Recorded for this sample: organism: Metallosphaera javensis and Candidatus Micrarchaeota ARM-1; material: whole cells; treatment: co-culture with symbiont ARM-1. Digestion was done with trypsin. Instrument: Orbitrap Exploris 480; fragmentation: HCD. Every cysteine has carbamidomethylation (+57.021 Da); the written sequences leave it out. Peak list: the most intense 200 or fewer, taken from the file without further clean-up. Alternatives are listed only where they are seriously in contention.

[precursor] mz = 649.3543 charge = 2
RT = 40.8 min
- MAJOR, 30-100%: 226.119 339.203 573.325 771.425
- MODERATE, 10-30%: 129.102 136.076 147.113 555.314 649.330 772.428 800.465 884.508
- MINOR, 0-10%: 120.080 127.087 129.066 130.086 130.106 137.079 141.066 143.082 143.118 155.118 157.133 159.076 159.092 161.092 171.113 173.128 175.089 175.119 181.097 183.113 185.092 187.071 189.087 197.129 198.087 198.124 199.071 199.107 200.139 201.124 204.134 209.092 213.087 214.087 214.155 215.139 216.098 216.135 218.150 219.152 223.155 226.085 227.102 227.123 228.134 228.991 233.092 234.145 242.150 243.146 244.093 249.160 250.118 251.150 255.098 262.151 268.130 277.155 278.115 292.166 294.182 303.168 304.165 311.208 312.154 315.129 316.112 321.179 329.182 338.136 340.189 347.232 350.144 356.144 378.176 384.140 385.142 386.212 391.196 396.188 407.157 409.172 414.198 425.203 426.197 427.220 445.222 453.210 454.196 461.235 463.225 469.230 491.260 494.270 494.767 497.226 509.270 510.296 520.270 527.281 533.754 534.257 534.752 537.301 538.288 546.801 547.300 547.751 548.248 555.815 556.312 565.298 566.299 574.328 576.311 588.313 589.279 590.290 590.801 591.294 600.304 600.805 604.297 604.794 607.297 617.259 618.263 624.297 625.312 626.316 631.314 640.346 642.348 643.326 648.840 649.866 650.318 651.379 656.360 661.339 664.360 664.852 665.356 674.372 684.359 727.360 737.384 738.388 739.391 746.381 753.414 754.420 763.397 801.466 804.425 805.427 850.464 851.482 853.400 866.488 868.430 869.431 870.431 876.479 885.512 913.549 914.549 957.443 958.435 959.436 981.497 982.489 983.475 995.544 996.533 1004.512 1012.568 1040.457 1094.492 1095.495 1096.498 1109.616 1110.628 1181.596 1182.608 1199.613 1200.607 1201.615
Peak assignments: 147.113 is y1, 234.145 is y2, 347.232 is y3, 573.325 is y5, 674.372 is y6, 771.425 is y7, 386.212 is y7^2, 884.508 is y8, 1012.568 is y9, 1109.616 is y10, 555.314 is y10^2, 189.087 is b2, 414.198 is b4, 527.281 is b5, 129.102 is y1-H2O, 130.086 is y1-NH3, 216.135 is y2-H2O, 656.360 is y6-H2O, 753.414 is y7-H2O, 995.544 is y9-NH3, 546.801 is y10-NH3^2, 268.130 is b3-H2O, 396.188 is b4-H2O, 509.270 is b5-H2O, 804.425 is b8-H2O, 161.092 is a2, 640.346 is precursor-H2O^2, 339.203 is internal PQI, 340.189 is internal PEI, 425.203 is internal PTPE, 427.220 is internal PEIS, 537.301 is internal PQIPT, 538.288 is internal PTPEI, 130.106 is y1-H2O iso1, 547.300 is y10-NH3^2 iso1, 555.815 is y10^2 iso1, 556.312 is y10^2 iso2, 574.328 is y5 iso1, 754.420 is y7-H2O iso1, 772.428 is y7 iso1, 805.427 is b8-H2O iso1, 885.512 is y8 iso1, 1110.628 is y10 iso1
Top candidate: STPQIPTPEISK (99%)
Modifications: none; Molecular formula: C57H96N14O20; Monoisotopic mass: 1296.6925 Da; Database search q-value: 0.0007; Observed mass: 1296.694 Da; Residues the ladder does not order: S1-T2, P8-E9